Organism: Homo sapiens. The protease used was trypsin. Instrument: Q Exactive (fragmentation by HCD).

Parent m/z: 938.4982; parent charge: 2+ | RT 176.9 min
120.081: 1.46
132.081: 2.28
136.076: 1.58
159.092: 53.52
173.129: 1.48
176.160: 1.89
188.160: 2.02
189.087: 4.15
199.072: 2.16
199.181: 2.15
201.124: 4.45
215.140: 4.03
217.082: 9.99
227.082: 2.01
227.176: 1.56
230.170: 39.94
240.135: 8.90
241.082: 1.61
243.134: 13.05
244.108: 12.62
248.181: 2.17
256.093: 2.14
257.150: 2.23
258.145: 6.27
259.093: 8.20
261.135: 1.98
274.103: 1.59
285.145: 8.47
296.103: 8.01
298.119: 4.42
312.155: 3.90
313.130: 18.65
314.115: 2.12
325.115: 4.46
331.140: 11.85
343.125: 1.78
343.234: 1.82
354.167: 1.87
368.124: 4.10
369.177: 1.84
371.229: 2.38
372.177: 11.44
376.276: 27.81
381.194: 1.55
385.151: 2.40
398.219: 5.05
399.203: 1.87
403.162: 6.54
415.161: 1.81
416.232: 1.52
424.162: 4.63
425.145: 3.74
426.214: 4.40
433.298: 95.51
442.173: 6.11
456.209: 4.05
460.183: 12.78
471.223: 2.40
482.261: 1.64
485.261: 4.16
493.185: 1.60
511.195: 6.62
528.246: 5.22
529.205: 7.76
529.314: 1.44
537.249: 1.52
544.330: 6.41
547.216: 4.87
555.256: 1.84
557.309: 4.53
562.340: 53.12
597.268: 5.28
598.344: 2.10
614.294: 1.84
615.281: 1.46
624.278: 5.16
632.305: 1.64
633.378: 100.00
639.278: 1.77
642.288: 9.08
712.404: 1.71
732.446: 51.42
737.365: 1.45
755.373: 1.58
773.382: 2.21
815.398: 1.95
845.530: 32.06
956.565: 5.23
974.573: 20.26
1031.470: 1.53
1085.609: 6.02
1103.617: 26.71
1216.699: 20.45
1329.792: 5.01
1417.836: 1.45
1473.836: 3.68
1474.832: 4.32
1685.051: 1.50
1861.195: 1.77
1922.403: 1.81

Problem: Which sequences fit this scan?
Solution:
1. SEWGSLLEELVAEGK[TMT6plex] - 0.99

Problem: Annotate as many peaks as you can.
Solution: W immonium 159.092, int SL-CO 173.129, a2 189.087, b2-H2O 199.072, int LL-CO 199.181, int SL 201.124, int LE-CO 215.140, b2 217.082, int LL 227.176, tag ion 230.170, int GSL-H2O 240.135, int EE-H2O 241.082, int LE 243.134, int WG 244.108, int GSL 258.145, int EE 259.093, int WGS-H2O 313.130, int WGS 331.140, int LEE-H2O 354.167, int GSLL 371.229, int LEE 372.177, y1 376.276, b3-H2O 385.151, b3 403.162, y2 433.298, b4-H2O 442.173, b4 460.183, int LLEE 485.261, b5-H2O 529.205, y3-H2O 544.330, b5 547.216, y3 562.340, y4 633.378, b6-H2O 642.288, y5 732.446, b7-H2O 755.373, b7 773.382, y6 845.530, y7-H2O 956.565, y7 974.573, b9 1031.470, y8-H2O 1085.609, y8 1103.617, y9 1216.699, y10 1329.792, y12 1473.836, y12 M+1 1474.832

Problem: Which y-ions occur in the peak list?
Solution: y1, y2, y3, y4, y5, y6, y7, y8, y9, y10 and y12.

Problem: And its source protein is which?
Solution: ATP-dependent 6-phosphofructokinase, liver type (PFKL, P17858), residues 130 to 144.

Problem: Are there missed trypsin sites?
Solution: No.

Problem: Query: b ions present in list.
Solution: b2, b3, b4, b5, b7 and b9.